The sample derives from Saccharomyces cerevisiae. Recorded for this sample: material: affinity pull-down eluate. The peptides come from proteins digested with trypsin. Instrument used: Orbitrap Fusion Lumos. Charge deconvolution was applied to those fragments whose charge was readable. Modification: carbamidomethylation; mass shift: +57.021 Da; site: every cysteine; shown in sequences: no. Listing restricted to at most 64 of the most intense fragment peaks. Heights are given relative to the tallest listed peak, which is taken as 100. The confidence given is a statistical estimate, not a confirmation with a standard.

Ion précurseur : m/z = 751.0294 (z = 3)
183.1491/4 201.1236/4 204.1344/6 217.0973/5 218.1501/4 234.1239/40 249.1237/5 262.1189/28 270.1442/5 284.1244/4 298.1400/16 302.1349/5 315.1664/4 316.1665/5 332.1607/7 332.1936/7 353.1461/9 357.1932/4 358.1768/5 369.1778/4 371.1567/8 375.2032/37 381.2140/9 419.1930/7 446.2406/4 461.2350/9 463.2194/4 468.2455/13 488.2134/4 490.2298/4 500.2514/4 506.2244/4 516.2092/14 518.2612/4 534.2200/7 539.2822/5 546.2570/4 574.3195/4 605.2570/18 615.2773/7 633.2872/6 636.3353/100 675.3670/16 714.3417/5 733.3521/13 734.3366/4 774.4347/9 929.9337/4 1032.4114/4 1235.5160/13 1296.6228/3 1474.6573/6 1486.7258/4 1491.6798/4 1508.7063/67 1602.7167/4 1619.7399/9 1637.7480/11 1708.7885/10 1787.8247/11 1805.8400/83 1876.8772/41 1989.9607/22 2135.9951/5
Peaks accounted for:
- 201.12: VT internal
- 204.13: y2
- 234.12: a2
- 262.12: b2
- 298.14: PAE internal
- 315.17: y3-NH3
- 332.19: y3
- 357.19: b3-H2O
- 358.18: b3-NH3
- 369.18: APAE internal
- 375.20: b3
- 446.24: b4
- 461.24: y4
- 574.32: y5
- 675.37: y6
- 774.43: y7
- 929.93: y17-H2O++
- 1235.52: b11
- 1296.62: y11
- 1491.68: y13-NH3
- 1508.71: y13
- 1619.74: y14-H2O
- 1637.75: y14
- 1708.79: y15
- 1787.82: y16-H2O
- 1805.84: y16
- 1876.88: y17
- 1989.96: y18
What it could be: {"NFLAPAEPDEEIEVTIEQGK + a sodium ion in place of a proton (+21.982 Da) (site open)": "90%"}
Protein: Pyruvate carboxylase 2 (PYC2, P32327)
Residues: 1028-1047
Organism: Saccharomyces cerevisiae
Observed mass: 2250.066 Da